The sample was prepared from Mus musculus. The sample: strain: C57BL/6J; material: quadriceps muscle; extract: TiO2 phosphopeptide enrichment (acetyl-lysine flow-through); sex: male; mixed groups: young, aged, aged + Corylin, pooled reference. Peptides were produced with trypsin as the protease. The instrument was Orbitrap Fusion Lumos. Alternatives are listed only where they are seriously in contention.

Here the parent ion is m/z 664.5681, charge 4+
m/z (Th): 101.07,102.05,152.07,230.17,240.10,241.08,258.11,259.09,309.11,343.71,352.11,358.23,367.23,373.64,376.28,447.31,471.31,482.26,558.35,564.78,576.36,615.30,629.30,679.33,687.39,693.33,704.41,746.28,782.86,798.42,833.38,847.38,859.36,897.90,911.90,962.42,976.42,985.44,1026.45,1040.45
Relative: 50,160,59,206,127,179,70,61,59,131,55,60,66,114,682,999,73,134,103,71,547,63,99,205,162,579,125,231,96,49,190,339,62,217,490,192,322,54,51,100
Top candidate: [TMT6plex]-HDC[Methylthio]DLLREQYEEEQESK[TMT6plex]
Estimated probability: 0.99
Other possibilities: n/a
PTMs: a TMT 6/10/11-plex tag on the N-terminus, methylthio (MMTS) blocking on C3 and a TMT 6/10/11-plex tag on K17
Theoretical neutral mass: 2654.2358 Da
Precursor mass error: +2.8 ppm
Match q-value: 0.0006
From protein: Myosin-2 (Myh2, G3UW82)
Residues: 1345-1361
Taxon: Mus musculus
Measured neutral mass: 2654.243 Da
Fragment annotation:
- immonium Q, 101.07
- immonium E, 102.05
- cleaved tag, 230.17
- b(1), 367.23
- b(4) 2+, 373.64
- y(1), 376.28
- b(2), 482.26
- b(7) 2+, 564.78
- b(8) 2+, 629.30
- b(9) 2+, 693.33
- b(4), 746.28
- b(5), 859.36